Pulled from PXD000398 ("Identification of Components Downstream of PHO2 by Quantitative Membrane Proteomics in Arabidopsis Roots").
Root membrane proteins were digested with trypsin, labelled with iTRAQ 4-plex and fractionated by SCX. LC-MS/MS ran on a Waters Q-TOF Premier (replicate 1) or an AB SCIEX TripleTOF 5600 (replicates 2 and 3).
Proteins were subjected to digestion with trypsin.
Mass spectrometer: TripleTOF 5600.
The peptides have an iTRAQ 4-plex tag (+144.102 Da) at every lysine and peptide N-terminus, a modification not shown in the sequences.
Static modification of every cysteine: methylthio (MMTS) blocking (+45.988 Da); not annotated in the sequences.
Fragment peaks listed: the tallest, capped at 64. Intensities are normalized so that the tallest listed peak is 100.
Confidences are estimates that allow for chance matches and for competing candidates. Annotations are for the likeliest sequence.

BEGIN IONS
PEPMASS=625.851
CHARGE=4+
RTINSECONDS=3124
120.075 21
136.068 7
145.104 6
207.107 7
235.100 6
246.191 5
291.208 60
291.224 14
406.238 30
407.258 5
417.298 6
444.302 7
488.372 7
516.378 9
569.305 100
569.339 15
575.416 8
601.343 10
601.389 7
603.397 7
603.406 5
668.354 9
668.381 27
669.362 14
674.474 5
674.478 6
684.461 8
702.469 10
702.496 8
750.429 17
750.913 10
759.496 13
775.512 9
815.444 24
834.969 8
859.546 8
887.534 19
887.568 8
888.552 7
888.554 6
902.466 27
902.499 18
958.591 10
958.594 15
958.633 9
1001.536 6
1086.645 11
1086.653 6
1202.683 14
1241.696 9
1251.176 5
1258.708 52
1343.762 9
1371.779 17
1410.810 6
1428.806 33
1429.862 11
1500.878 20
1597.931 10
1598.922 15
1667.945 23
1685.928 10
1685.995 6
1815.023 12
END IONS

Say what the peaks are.
406.238 = y2+; 417.298 = b1+; 488.372 = a2+; 516.378 = b2+; 569.305 = y3+; 575.416 = a3+; 601.343 = b9++; 603.406 = b3+; 668.381 = y4+; 674.478 = a4+; 684.461 = b4-H2O+; 702.469 = b4+; 750.429 = b13++; 759.496 = b5+; 815.444 = y5+; 834.969 = b15-NH3++; 887.568 = b6+; 902.466 = y6+; 958.591 = b7+; 1001.536 = y7+; 1086.653 = b8+; 1241.696 = b10-NH3+; 1258.708 = b10+; 1371.779 = b11+; 1410.810 = b12-H2O+; 1428.806 = b12+; 1598.922 = b14+; 1667.945 = b15-H2O+; 1685.928 = b15+; 1815.023 = b16-H2O+

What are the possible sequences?
1. KVSVGQAQDGIGAVSFVYDK	99%

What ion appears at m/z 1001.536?
The ion observed at m/z 1001.536 is y7+. It represents the last 7 residues (VSFVYDK), charge 1+.

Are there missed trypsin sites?
1 altogether: after K1.

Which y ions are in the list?
y2, y3, y4, y5, y6 and y7.

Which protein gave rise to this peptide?
Jacalin-related lectin 34 (JAL34, O04310), residues 584 to 603 (other genes whose proteins hold it: 3).